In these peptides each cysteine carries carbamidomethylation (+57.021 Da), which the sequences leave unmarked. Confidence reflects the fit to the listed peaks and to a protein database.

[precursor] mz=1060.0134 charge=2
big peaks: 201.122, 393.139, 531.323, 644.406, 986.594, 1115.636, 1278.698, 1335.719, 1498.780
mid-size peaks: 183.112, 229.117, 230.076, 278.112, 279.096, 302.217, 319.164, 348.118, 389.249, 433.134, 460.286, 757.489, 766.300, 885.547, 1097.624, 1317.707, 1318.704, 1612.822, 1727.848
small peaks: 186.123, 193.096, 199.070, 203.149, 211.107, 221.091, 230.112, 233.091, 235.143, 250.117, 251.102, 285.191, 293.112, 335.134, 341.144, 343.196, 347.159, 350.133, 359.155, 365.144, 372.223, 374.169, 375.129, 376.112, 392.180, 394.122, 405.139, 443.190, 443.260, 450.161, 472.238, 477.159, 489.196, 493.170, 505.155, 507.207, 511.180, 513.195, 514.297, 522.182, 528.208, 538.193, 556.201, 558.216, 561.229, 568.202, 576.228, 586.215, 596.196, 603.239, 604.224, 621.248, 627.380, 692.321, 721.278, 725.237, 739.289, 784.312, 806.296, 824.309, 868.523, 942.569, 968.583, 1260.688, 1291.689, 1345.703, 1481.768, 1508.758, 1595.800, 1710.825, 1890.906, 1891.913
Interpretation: EVYDNYGYETQILAASVR(me2)
Chance of being right: 90%
Calculated monoisotopic mass: 2118.0269 Da | Explained intensity: 86% | Bond coverage: 16 of 17 | Protein match: Probable transaldolase (tal, A5FB46) | Residues: 153-170 | Protein's organism: Flavobacterium johnsoniae | Neutral mass: 2118.012 Da
Fragment matches: 186.123: y1-NH3 | 193.096: internal YG-CO | 201.122: a2 | 203.149: y1 | 211.107: b2-H2O | 221.091: internal YG | 229.117: b2 | 230.076: internal DN | 230.112: internal TQ | 250.117: internal NY-CO | 251.102: internal YD-CO | 278.112: internal NY | 279.096: internal YD | 285.191: y2-NH3 | 293.112: internal YE | 302.217: y2 | 335.134: internal NYG | 341.144: internal ETQ-H2O | 343.196: internal TQI | 350.133: internal GYE | 359.155: internal ETQ | 372.223: y3-NH3 | 374.169: b3-H2O | 389.249: y3 | 392.180: b3 | 393.139: internal YDN | 443.260: y4-NH3 | 450.161: internal DNYG | 460.286: y4 | 472.238: internal ETQI | 489.196: b4-H2O | 507.207: b4 | 513.195: internal YGYE | 514.297: y5-NH3 | 531.323: y5 | 556.201: internal YDNY | 603.239: b5-H2O | 604.224: b5-NH3 | 621.248: b5 | 627.380: y6-NH3 | 644.406: y6 | 757.489: y7 | 766.300: b6-H2O | 784.312: b6 | 824.309: b7-NH3 | 868.523: y8-NH3 | 885.547: y8 | 968.583: y9-H2O | 986.594: y9 | 1097.624: y10-H2O | 1115.636: y10 | 1260.688: y11-H2O | 1278.698: y11 | 1317.707: y12-H2O | 1318.704: y12-NH3 | 1335.719: y12 | 1481.768: y13-NH3 | 1498.780: y13 | 1595.800: y14-NH3 | 1612.822: y14 | 1710.825: y15-NH3 | 1727.848: y15 | 1890.906: y16 | 1891.913: y16 M+1

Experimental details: Sample from Flavobacterium johnsoniae UW101. Sample conditions: strain: UW101; material: soluble fraction; extract: SDS-PAGE gel bands, trypsin digest. Proteolysis was carried out with trypsin. Note that the instrument was Orbitrap Fusion Lumos.